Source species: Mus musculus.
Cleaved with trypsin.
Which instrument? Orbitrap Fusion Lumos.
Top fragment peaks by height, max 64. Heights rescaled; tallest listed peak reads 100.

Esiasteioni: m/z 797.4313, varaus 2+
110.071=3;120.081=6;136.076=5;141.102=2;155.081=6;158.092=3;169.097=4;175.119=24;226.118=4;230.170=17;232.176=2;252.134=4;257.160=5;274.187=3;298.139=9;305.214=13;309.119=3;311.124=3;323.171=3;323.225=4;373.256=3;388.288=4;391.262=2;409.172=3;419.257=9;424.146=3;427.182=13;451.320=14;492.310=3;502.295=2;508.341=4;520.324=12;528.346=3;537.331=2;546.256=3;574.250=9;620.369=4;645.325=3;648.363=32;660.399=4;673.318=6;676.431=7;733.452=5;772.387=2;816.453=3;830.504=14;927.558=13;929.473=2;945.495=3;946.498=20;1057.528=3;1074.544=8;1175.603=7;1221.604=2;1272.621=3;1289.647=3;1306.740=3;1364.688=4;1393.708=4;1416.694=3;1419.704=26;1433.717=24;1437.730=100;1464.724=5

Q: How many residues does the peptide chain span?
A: Length: 11 residues.

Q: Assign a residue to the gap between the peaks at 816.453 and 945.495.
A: The interval measures 129.042 and matches glutamate (E), residue mass 129.043.

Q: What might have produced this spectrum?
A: (tmtpro)-NTQPAEEFVVR (0.99)

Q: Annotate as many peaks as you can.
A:
- imm(F), 120.081
- y1-NH3, 158.092
- y1, 175.119
- y2-NH3, 257.160
- y2, 274.187
- internal PAE, 298.139
- cleaved tag, 305.214
- y3, 373.256
- a1, 391.262
- b1, 419.257
- internal PAEE, 427.182
- a2, 492.310
- b2-H2O, 502.295
- y4, 520.324
- internal PAEEF, 574.250
- a3, 620.369
- b3, 648.363
- internal PAEEFV, 673.318
- b5, 816.453
- y8-NH3, 929.473
- b6, 945.495
- y8, 946.498
- b7, 1074.544
- y10, 1175.603
- b8, 1221.604